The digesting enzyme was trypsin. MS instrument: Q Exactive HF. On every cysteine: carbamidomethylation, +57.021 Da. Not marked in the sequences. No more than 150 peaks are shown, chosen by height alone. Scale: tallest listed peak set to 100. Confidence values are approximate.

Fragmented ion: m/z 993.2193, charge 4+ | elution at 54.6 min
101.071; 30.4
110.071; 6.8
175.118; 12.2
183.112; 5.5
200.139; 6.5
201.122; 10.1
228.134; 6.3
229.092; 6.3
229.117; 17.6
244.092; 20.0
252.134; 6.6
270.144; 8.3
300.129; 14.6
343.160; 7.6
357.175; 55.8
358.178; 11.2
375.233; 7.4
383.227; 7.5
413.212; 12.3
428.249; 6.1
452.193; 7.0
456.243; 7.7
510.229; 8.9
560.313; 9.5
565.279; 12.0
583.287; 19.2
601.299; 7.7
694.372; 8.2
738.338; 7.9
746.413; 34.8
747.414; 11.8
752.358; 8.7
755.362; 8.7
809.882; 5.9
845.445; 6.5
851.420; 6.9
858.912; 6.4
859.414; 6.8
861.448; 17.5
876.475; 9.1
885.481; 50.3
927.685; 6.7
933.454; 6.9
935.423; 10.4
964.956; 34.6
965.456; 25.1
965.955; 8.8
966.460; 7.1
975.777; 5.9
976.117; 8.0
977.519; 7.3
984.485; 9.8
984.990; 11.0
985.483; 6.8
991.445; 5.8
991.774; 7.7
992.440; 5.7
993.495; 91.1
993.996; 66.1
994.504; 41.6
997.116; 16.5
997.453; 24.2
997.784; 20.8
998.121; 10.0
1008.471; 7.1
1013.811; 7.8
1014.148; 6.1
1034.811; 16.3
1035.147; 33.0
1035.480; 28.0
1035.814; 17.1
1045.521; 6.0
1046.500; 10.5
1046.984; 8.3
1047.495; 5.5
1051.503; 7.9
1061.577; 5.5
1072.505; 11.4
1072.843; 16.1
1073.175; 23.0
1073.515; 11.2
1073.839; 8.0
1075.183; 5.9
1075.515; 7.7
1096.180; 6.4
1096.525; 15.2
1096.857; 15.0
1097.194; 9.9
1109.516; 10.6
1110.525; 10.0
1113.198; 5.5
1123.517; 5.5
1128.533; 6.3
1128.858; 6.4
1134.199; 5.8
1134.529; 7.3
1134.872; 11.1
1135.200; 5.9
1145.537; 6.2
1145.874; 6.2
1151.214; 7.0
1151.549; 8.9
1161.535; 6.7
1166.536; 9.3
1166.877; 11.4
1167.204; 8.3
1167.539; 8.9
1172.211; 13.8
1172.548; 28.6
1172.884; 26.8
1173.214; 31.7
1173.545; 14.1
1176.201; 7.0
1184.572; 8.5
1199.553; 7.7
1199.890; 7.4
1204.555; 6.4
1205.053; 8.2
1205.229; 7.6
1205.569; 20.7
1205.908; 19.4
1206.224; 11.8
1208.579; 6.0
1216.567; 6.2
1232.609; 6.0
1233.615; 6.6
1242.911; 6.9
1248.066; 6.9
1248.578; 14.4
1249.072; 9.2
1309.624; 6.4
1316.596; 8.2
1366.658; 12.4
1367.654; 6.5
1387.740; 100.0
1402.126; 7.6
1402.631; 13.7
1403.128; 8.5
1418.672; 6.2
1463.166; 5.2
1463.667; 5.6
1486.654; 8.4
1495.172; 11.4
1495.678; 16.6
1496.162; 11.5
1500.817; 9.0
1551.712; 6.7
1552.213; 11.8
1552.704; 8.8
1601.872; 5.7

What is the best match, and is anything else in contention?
{"IDQVNNAIIWGNHSSTQYPDVNHGTVTM[Oxidation]NGSEVSIR": "probable, 90%"}

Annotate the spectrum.
101.071 is imm(Q); 110.071 is imm(H); 175.118 is y1; 201.122 is a2; 229.117 is b2; 300.129 is int. NNA; 343.160 is int. DQV; 357.175 is b3; 358.178 is b3+i; 375.233 is y3; 413.212 is int. NNAI; 428.249 is a4; 456.243 is b4; 738.338 is b7-17; 752.358 is y14^2; 755.362 is b7; 851.420 is b8-17; 858.912 is y16^2; 859.414 is y16^2+i; 861.448 is y8; 964.956 is y18^2; 965.456 is y18^2+i; 965.955 is y18^2+2i; 966.460 is y18^2+3i; 997.116 is y27^3; 997.453 is y27^3+i; 997.784 is y27^3+2i; 998.121 is y27^3+3i; 1008.471 is y9; 1034.811 is y28^3; 1035.147 is y28^3+i; 1035.480 is y28^3+2i; 1035.814 is y28^3+3i; 1045.521 is y10-64; 1046.500 is y19^2; 1072.505 is y29^3; 1072.843 is y29^3+i; 1073.175 is y29^3+2i; 1073.515 is y29^3+3i; 1096.180 is y30^3; 1109.516 is y10; 1110.525 is y10+i; 1134.199 is y31^3; 1134.529 is y31^3+i; 1134.872 is y31^3+2i; 1135.200 is y31^3+3i; 1172.211 is y32^3; 1172.548 is y22-64^2; 1204.555 is y22^2; 1205.053 is y22^2+i; 1205.229 is y33^3; 1205.569 is y33^3+i; 1205.908 is y33^3+2i; 1208.579 is y11; 1248.066 is y23^2; 1248.578 is y23^2+i; 1249.072 is y23^2+2i; 1309.624 is y12; 1316.596 is y24^2; 1366.658 is y13; 1367.654 is y13+i; 1402.126 is y26^2; 1402.631 is y26^2+i; 1403.128 is y26^2+2i; 1463.166 is y27-64^2; 1463.667 is y27-64^2+i; 1486.654 is y27-17^2; 1495.172 is y27^2; 1495.678 is y27^2+i; 1551.712 is y28^2; 1552.213 is y28^2+i; 1552.704 is y28^2+2i

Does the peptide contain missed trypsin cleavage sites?
None present.

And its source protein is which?
Malate dehydrogenase (LOC116288374, A0A6P8HEL0, Actinia tenebrosa), residues 175 to 210.

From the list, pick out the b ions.
b2, b3, b4 and b7.

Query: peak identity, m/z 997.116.
m/z 997.116 is y27^3: the last 27 residues (WGNHSSTQYPDVNHGTVTMNGSEVSIR), charge 3+.